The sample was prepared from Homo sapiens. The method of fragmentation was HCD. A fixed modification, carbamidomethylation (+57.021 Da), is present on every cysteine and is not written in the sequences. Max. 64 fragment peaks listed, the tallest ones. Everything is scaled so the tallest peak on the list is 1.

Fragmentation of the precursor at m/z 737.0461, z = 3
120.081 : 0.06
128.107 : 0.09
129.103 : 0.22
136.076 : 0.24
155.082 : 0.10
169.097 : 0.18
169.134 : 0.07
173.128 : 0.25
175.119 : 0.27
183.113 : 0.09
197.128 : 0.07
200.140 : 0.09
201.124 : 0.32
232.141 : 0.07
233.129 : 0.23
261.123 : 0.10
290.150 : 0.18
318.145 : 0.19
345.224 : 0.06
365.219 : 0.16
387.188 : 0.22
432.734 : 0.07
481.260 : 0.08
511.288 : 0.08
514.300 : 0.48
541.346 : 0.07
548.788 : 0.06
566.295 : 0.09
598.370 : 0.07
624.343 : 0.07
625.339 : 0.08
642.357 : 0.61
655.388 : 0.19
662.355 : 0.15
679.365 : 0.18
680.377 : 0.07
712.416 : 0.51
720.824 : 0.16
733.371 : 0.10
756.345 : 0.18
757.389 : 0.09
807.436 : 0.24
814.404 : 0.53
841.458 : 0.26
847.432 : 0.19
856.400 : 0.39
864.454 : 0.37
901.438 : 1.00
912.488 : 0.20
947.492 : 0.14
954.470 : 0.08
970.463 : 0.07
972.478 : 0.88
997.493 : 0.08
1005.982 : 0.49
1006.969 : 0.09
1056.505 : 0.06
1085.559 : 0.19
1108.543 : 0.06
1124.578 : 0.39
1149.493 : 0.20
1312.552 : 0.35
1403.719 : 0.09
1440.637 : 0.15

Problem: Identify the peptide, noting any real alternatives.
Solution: PAPVSNLQGPYLASGDQPLER 99%

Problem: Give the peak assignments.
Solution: y(8) = 901.438 | y(9) = 972.478 | y(5) = 642.357 | y(7) = 814.404 | y(4) = 514.300 | b(11) = 1124.578 | b(9) = 864.454 | y(1) = 175.119 | imm(Y) = 136.076 | b(8) = 807.436 | internal PY-CO = 233.129 | y(10) = 1085.559 | b(9)-NH3 = 847.432 | internal GPY = 318.145 | b(2) = 169.097 | b(4) = 365.219 | b(7)-NH3 = 662.355 | internal GP = 155.082 | internal PY = 261.123 | y(6) = 757.389 | b(6) = 566.295 | y(9)-H2O = 954.470 | internal PVSNL = 511.288 | internal PV-CO = 169.134 | internal PV = 197.128 | y(5)-H2O = 624.343

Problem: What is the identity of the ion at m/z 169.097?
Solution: The annotation at m/z 169.097 is b(2), which stands for the first 2 residues (PA), charge 1+.

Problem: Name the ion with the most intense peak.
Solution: m/z: 901.438 | Ion: y(8) | Description: the last 8 residues (SGDQPLER), charge 1+

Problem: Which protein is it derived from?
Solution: Voltage-dependent L-type calcium channel subunit beta-1 (CACNB1, Q02641), residues 437 to 457.